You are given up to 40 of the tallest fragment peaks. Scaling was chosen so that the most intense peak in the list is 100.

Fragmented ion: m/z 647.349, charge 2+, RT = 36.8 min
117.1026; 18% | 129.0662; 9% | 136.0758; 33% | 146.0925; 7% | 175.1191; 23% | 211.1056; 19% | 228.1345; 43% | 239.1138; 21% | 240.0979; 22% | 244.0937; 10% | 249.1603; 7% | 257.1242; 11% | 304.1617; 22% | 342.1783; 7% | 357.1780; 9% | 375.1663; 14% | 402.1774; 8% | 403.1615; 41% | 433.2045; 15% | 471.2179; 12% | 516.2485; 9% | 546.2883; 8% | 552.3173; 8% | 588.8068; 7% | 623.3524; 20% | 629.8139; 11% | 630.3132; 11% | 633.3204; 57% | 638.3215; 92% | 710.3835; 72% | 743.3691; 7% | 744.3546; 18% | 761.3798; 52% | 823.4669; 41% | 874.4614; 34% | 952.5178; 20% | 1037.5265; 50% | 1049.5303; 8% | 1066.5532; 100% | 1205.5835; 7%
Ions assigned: y1 +R (175.1191) | y4 +TYI (552.3173) | y5 +A (623.3524) | y6 +S (710.3835) | y7 +I (823.4669) | y8 +E (952.5178) | y9 +N (1066.5532) | b2 +VQ (228.1345) | b3 +N (342.1783) | b4 +E (471.2179) | y9-NH3 (1049.5303) | y10-H2O++ (588.8068) | b2-NH3 (211.1056) | NE internal (244.0937) | NEI internal (357.1780) | imm. Y (136.0758)
Suggested sequence: VQNEISATYIR
Conf.: 0.90
Other candidates: -
Calculated mass: 1292.6725 Da
Explained intensity: 44%
Species: Homo sapiens
Residues the ladder does not order: V1-Q2, T8-I10

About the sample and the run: The biological source of the sample is Homo sapiens. Fragmentation by HCD.